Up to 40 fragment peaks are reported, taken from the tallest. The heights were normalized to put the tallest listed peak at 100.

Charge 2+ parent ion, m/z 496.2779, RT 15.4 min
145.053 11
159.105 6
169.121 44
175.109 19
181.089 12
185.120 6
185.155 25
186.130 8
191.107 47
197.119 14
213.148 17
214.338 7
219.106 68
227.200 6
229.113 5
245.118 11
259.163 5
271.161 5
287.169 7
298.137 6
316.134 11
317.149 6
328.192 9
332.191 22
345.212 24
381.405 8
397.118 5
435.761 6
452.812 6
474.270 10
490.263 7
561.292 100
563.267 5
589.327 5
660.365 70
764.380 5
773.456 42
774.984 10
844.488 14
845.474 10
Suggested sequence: FALVSEVAR
Match probability: 99%
Modifications: none | Chemical formula: C45H74N12O13 | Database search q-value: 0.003 | Neutral mass: 990.541 Da | Stretches of unproven order: E6-R9
Ion assignments:
mz,ion
328.192,y3-NH3
332.191,b3
474.270,y4
561.292,y5
660.365,y6
773.456,y7
844.488,y8

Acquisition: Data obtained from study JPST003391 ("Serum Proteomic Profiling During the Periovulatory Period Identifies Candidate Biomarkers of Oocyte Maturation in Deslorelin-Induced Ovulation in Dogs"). Recorded for this sample: organism: Canis lupus familiaris; material: serum; health: anestrus female, estrus induced; treatment: deslorelin implant; dose: 4.7 mg subcutaneous; method: nanoLC-MS/MS, Q-TOF impact II, positive mode, label-free. Digestion protease: trypsin.